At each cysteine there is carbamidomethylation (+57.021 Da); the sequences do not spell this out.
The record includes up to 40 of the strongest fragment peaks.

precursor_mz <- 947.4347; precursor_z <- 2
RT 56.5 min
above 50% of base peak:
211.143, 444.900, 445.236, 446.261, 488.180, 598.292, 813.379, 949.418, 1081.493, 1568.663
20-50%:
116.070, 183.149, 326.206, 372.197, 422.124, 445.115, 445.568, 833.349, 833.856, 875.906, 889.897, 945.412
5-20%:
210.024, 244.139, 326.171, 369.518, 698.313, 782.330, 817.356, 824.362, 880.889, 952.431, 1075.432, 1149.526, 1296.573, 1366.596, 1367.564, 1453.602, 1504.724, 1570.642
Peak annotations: 116.070 -> y1 | 326.206 -> y3 | 813.379 -> y8 | 1296.573 -> y12 | 244.139 -> b2 | 372.197 -> b3 | 598.292 -> b5 | 1081.493 -> b9 | 1366.596 -> b12 | 1568.663 -> b14 | 889.897 -> b16(2+) | 211.143 -> y2-H2O | 698.313 -> y7-H2O | 824.362 -> b15-H2O(2+) | 880.889 -> b16-H2O(2+) | 326.171 -> internal DPL | 488.180 -> internal PGMSD
Suggested sequence: SRQPEPEQEPGMSDPLP
Confidence in the match: 0.99
Mods: none; Calculated monoisotopic mass: 1892.8574 Da; Mass error: -1.4 ppm; Intensity explained: 50%; Bonds covered: 7 of 16; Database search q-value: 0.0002; From protein: Pulmonary surfactant-associated protein B (SFTPB, P07988); Neutral mass: 1892.855 Da; Specificity: one end was not made by the enzyme; Residues the ladder does not order: S1-R2, P4-E5, P6-E9, P10-M12, S13-D14, P15-L16

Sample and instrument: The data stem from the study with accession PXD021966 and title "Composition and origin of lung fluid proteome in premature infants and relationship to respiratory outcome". organism=Homo sapiens. Sample details: material: tracheal aspirate; clinical group: intubated premature infant with lung injury. The proteins were cleaved with trypsin. Mass spectrometer Q Exactive, fragmentation HCD.